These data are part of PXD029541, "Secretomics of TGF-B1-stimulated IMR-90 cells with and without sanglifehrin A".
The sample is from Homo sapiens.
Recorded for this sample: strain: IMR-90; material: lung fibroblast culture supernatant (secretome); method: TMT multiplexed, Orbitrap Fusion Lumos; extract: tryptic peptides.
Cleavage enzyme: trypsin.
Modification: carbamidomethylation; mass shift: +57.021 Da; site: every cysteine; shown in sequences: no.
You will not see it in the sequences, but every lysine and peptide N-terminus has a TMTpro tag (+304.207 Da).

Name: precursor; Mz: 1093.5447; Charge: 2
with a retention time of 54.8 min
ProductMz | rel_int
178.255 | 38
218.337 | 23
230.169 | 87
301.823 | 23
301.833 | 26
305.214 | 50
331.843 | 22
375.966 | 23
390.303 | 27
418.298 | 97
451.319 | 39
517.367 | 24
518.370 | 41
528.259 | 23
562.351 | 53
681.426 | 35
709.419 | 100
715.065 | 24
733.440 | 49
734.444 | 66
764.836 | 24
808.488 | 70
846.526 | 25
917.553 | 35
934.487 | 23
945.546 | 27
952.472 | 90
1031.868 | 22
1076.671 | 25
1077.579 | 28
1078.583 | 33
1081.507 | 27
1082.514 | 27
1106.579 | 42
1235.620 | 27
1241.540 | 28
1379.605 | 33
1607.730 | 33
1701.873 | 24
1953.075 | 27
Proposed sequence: LGSFVHCEPCDEK, near certain, 99%
Elemental formula: C82[13C]14H150N20[15N]4O29S2 | Calculated mass: 2185.0793 Da | Error: -2.0 ppm | Share of listed intensity explained: 46% | Backbone bonds with an ion: 8 of 12 | Specificity: one end was not made by the enzyme | Order not fixed by the main ion series: G2-S3, P9-E12
Ion assignments: {"intact tag": 305.214, "a_1": 390.303, "b_1": 418.298, "y_1": 451.319, "b_3": 562.351, "a_4": 681.426, "b_4": 709.419, "b_5": 808.488, "a_6": 917.553, "b_6": 945.546, "y_5": 952.472, "y_6": 1081.507, "y_6 isotope": 1082.514, "y_7": 1241.540}